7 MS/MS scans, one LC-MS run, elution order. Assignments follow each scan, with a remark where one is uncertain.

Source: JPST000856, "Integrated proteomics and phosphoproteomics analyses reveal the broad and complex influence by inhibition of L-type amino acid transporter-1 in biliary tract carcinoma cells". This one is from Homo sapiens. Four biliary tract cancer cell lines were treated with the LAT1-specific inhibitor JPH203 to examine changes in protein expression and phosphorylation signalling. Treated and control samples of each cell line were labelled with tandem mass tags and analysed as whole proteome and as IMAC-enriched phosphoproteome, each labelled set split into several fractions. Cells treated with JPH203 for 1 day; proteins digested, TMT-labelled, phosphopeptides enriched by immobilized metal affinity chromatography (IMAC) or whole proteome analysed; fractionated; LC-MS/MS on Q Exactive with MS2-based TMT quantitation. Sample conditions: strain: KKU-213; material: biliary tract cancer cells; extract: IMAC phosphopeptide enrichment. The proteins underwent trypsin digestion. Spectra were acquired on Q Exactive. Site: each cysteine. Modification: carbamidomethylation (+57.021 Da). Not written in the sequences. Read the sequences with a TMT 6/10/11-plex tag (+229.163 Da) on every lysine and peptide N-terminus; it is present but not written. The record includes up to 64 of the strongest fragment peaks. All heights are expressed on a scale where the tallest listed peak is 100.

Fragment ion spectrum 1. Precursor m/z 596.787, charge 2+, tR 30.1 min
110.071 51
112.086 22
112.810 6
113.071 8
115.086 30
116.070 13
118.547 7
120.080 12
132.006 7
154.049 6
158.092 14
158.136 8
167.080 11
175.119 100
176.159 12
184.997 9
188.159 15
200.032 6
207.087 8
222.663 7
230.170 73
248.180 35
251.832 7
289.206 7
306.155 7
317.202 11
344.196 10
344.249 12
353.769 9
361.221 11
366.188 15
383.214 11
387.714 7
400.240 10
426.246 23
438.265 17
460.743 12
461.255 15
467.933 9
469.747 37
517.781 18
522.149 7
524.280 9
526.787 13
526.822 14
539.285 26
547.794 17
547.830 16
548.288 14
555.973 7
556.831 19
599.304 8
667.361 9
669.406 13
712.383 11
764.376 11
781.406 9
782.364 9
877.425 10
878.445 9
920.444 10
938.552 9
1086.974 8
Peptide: SGSSFS[Phospho]RR, very likely, 90%; alternatively SGSS[Phospho]FSRR, long shot, 5%
Stretches of unproven order: G2-S3, F5-R7
Fragment ions, taking the likeliest candidate:
175.119: y1
317.202: b1
461.255: b3
548.288: b4
158.092: y1-NH3
400.240: y3-H3PO4
764.376: b6-H3PO4
460.743: b7-H3PO4++
289.206: a1
547.794: precursor-H3PO4++
112.086: immonium R-NH3
120.080: immonium F
230.170: intact tag

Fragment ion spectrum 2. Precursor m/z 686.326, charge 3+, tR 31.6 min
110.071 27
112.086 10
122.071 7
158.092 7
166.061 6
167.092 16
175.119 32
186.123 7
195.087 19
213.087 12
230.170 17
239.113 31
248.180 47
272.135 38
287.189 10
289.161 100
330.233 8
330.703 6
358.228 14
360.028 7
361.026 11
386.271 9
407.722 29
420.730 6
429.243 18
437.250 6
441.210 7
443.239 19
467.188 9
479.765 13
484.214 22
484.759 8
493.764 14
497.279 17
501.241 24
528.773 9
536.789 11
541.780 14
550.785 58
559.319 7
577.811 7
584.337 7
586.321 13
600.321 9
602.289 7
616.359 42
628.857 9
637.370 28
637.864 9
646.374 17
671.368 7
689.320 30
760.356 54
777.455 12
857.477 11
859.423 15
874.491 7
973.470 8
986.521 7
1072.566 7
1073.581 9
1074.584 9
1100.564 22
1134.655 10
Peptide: RQSSGS[Phospho]ATNVASTPDNR, very likely, 85%; alternatively RQSS[Phospho]GSATNVASTPDNR, long shot, 15%
Stretches of unproven order: Q2-T8, P14-D15
Fragment ions, taking the likeliest candidate:
175.119: y1
289.161: y2
501.241: y4
602.289: y5
689.320: y6
760.356: y7
859.423: y8
973.470: y9
386.271: b1
158.092: y1-NH3
272.135: y2-NH3
484.214: y4-NH3
584.337: b3-NH3
671.368: b4-NH3
407.722: b6-H3PO4++
443.239: b7-H3PO4++
986.521: b8-H3PO4
493.764: b8-H3PO4++
1100.564: b9-H3PO4
550.785: b9-H3PO4++
600.321: b10-H3PO4++
213.087: int(PD)
112.086: immonium R-NH3
230.170: intact tag

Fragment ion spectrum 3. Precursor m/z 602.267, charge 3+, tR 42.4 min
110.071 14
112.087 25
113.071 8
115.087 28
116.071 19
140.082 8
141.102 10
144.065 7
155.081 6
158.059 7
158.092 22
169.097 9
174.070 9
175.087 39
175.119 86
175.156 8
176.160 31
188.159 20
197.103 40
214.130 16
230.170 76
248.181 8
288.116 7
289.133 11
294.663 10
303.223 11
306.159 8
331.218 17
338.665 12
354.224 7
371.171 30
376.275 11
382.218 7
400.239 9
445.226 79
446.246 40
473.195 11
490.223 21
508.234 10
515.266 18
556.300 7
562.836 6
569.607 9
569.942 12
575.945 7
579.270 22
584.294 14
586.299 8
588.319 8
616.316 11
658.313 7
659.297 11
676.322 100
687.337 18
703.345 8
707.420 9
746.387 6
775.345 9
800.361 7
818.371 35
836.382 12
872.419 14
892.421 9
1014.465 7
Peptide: TDS[Phospho]TSDGRPAWM[Oxidation]R, toss-up, 55%; alternatively TDSTS[Phospho]DGRPAWM[Oxidation]R, long shot, 15%; alternatively TDST[Phospho]SDGRPAWM[Oxidation]R, long shot, 15%; alternatively TDSTS[Phospho]DGRPAW[Oxidation]MR, long shot, 10%
Fragment ions, taking the likeliest candidate:
175.119: y1
508.234: y3
579.270: y4
676.322: y5
338.665: y5++
445.226: y7++
331.218: b1
446.246: b2
158.092: y1-NH3
490.223: y3-H2O
659.297: y5-NH3
872.419: y7-NH3
515.266: b3-H3PO4
616.316: b4-H3PO4
703.345: b5-H3PO4
818.371: b6-H3PO4
303.223: a1
569.607: precursor-H3PO4+++
141.102: int(PA-CO)
169.097: int(PA)
214.130: int(GR)
382.218: int(GRPA)
112.087: immonium R-NH3
230.170: intact tag
569.942: precursor-H3PO4+++ M+1

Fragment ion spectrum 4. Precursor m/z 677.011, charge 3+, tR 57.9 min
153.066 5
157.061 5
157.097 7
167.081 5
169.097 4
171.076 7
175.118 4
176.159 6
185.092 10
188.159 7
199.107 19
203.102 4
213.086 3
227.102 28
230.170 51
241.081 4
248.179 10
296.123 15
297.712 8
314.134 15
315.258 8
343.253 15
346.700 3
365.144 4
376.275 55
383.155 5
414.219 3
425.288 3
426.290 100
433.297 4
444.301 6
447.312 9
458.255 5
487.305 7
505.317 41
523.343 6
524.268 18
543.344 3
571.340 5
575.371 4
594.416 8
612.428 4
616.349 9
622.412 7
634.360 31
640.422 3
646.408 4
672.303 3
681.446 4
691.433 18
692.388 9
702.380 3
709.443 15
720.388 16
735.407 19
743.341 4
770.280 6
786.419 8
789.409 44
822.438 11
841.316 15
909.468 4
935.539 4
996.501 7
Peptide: LT[Phospho]PVSPESSSTEEK, near certain, 99%
Stretches of unproven order: P3-V4, S5-E7
Fragment ions:
376.275: y1
505.317: y2
634.360: y3
735.407: y4
822.438: y5
909.468: y6
996.501: y7
343.253: b1
524.268: b2
720.388: b4
487.305: y2-H2O
616.349: y3-H2O
426.290: b2-H3PO4
523.343: b3-H3PO4
622.412: b4-H3PO4
702.380: b4-H2O
709.443: b5-H3PO4
789.409: b5-H2O
935.539: b7-H3PO4
315.258: a1
692.388: a4
157.097: int(SP-CO)
167.081: int(SP-H2O)
185.092: int(SP)
199.107: int(PE-CO)
227.102: int(PE)
296.123: int(SPE-H2O)
314.134: int(SPE)
230.170: intact tag

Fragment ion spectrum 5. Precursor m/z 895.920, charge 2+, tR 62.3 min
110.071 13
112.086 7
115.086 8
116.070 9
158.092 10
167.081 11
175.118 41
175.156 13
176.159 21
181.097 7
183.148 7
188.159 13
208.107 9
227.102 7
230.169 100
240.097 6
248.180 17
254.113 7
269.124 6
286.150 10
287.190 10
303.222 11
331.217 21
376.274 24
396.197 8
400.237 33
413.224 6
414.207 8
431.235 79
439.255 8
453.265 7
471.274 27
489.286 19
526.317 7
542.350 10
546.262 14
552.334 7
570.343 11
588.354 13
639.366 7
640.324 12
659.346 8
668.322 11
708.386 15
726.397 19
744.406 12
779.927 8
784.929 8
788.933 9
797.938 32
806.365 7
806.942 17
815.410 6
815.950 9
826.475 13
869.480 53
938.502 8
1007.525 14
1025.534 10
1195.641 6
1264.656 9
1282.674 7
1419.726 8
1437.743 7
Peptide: TS[Phospho]AVSS[Phospho]PLLDQQR, very likely, 90%
Stretches of unproven order: S2-V4, S5-S6, P7-L8
Fragment ions:
175.118: y1
431.235: y3
546.262: y4
659.346: y5
869.480: y7
331.217: b1
668.322: b4
158.092: y1-NH3
286.150: y2-NH3
413.224: y3-H2O
414.207: y3-NH3
938.502: y8-H3PO4
1025.534: y9-H3PO4
1195.641: y11-H3PO4
400.237: b2-H3PO4
471.274: b3-H3PO4
570.343: b4-H3PO4
303.222: a1
640.324: a4
439.255: int(PLLD)
112.086: immonium R-NH3
230.169: intact tag

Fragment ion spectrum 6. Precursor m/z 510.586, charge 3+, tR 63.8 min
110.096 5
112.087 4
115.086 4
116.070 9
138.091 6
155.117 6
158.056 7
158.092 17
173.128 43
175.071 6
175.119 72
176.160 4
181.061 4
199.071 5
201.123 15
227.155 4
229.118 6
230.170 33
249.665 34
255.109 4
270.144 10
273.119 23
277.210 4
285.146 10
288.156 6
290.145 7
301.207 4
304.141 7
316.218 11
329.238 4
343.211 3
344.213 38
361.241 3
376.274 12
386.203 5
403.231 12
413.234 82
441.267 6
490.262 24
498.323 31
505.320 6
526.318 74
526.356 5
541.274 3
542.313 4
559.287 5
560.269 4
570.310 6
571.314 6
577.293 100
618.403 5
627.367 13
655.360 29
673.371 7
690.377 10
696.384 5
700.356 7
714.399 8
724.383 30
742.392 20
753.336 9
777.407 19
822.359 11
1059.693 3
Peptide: NS[Phospho]LESISSIDR, near certain, 99%
Stretches of unproven order: S2-E4
Fragment ions:
175.119: y1
290.145: y2
403.231: y3
490.262: y4
577.293: y5
690.377: y6
777.407: y7
344.213: b1
753.336: b4
158.092: y1-NH3
273.119: y2-NH3
386.203: y3-NH3
559.287: y5-H2O
560.269: y5-NH3
413.234: b2-H3PO4
526.318: b3-H3PO4
655.360: b4-H3PO4
742.392: b5-H3PO4
822.359: b5-H2O
316.218: a1
173.128: int(SI-CO)
175.071: int(SS)
201.123: int(SI)
229.118: int(ID)
270.144: int(SIS-H2O)
288.156: int(SIS)
112.087: immonium R-NH3
230.170: intact tag

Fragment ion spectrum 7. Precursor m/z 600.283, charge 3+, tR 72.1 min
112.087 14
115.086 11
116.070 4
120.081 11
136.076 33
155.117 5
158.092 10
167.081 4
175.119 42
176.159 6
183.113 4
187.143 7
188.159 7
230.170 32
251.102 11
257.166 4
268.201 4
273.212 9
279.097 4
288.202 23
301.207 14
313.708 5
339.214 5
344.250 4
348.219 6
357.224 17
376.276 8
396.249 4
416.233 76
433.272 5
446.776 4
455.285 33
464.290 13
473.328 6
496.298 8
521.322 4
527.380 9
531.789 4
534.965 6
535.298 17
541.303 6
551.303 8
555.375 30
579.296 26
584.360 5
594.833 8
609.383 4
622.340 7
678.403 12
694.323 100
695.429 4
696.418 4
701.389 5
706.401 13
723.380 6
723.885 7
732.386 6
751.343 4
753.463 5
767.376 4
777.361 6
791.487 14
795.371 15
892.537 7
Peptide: ADYDTLS[Phospho]LRS[Phospho]LR, near certain, 98%
Stretches of unproven order: L6-S10
Fragment ions:
175.119: y1
288.202: y2
301.207: b1
416.233: b2
579.296: b3
694.323: b4
795.371: b5
158.092: y1-NH3
357.224: y3-H3PO4
257.166: y4-H3PO4++
313.708: y5-H3PO4++
777.361: b5-H2O
273.212: a1
551.303: a3
767.376: a5
251.102: int(DY-CO)
279.097: int(DY)
112.087: immonium R-NH3
136.076: immonium Y
230.170: intact tag